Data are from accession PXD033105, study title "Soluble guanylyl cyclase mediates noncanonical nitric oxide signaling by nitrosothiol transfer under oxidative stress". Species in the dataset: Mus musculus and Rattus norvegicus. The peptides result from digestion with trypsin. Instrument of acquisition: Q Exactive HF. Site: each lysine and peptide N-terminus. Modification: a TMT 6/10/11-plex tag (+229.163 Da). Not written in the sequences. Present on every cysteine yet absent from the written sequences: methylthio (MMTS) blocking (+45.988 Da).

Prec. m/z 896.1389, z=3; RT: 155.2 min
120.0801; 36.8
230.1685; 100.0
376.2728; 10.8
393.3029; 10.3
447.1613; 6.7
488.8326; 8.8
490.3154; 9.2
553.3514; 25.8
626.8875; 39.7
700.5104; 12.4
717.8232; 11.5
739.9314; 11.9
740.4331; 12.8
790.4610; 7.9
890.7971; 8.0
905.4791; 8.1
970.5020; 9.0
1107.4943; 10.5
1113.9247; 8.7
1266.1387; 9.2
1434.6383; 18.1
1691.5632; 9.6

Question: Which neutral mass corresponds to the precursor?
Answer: 2685.395 Da; that is (m/z − 1.00728) times 3.

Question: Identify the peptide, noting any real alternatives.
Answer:
* IKIYEFPETDDEEENK (99%)

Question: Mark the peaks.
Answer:
120.08  imm. F
230.17  tag ion
376.27  y1
488.83  b4++
490.32  y2
553.35  b5++
626.89  b6++
700.51  b2
717.82  y10++
739.93  b8++
740.43  b8++ 13C
790.46  b9++
905.48  b11++
1107.49  y7
1434.64  y10

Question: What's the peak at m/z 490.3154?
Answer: It is y2 at m/z 490.3154: the last 2 residues (NK), charge 1+.

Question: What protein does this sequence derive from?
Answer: Septin-7 (Septin7, O55131, Mus musculus), residues 219 to 234 (other genes whose proteins hold it: 5).